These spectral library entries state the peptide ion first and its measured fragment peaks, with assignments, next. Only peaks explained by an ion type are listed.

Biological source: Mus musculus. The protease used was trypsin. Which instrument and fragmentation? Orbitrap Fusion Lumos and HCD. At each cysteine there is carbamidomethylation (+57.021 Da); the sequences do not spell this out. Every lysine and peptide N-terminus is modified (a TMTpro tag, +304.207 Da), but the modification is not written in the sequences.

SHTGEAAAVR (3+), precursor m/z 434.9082
893.457,48 "y(9)-18"
774.411,418 "y(8)"
756.400,98 "y(8)-18"
673.363,806 "y(7)"
655.352,45 "y(7)-18"
616.342,249 "y(6)"
598.331,58 "y(6)-18"
529.306,242 "b(2)"
511.295,84 "b(2)-18"
501.311,136 "a(2)"
487.299,626 "y(5)"
479.750,80 "b(7)^2+"
470.744,77 "b(7)-18^2+"
447.234,154 "y(9)-18^2+"
444.231,168 "b(6)^2+"
428.905,100 "parent-18^3+"
416.262,299 "y(4)"
408.712,149 "b(5)^2+"
399.707,178 "b(5)-18^2+"
392.247,999 "b(1)"
364.252,150 "a(1)"
345.225,137 "y(3)"
344.191,110 "b(4)^2+"
335.186,160 "b(4)-18^2+"
329.146,63 "int(GEAA)"
328.199,93 "y(3)-17"
315.680,131 "b(3)^2+"
306.675,163 "b(3)-18^2+"
305.215,152 "cleaved tag"
288.119,63 "int(TGE)"
274.188,63 "y(2)"
265.157,406 "b(2)^2+"
258.109,101 "int(GEA)"
257.161,188 "y(2)-17"
256.151,59 "b(2)-18^2+"
214.119,78 "int(AAA)"
187.071,72 "int(GE)"
175.119,626 "y(1)"
171.113,50 "int(AV)"
159.077,112 "int(TG)"
158.092,138 "y(1)-17"
143.118,61 "int(AV-28)"
110.071,981 "imm. H"
ID confidence: 99%

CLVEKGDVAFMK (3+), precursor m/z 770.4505
1071.574,272 "y(7)"
864.496,250 "b(10)^2+"
800.467,274 "y(4)"
790.955,315 "b(9)^2+"
755.432,215 "b(8)^2+"
705.900,419 "b(7)^2+"
677.401,148 "b(3)"
582.363,259 "y(2)"
465.246,240 "b(1)"
451.320,999 "y(1)"
305.214,895 "cleaved tag"
120.081,382 "imm. F"
102.055,149 "imm. E"
ID confidence: 90%

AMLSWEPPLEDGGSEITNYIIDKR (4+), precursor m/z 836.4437
1161.125,180 "y(18)^2+"
1152.619,76 "y(18)-17^2+"
1113.094,208 "y(17)^2+ isotope"
1112.586,91 "y(17)^2+"
1022.534,547 "b(6)"
1008.024,187 "y(15)^2+ isotope"
1007.525,101 "y(15)^2+"
994.533,111 "a(6)"
943.509,308 "y(14)^2+ isotope"
943.005,174 "y(14)^2+"
893.480,205 "b(5)"
885.989,343 "y(13)^2+ isotope"
885.492,166 "y(13)^2+"
875.477,96 "b(5)-18"
774.750,999 "y(18)^3+ isotope"
774.417,561 "y(18)^3+"
707.410,540 "b(4)"
689.400,277 "b(4)-18"
620.375,339 "b(3)"
607.422,346 "y(2)"
604.362,176 "y(7)-18^2+"
552.267,144 "int(PPLED)"
507.292,391 "b(2)"
437.240,153 "int(EPPL)"
376.251,278 "b(1)"
340.188,97 "int(PLE)"
304.214,279 "y(2)^2+"
274.119,88 "int(SW)"
211.144,121 "int(PL)"
183.149,186 "int(PL-28)"
175.119,129 "y(1)"
159.092,421 "imm. W"
102.055,114 "imm. E"
ID confidence: 99%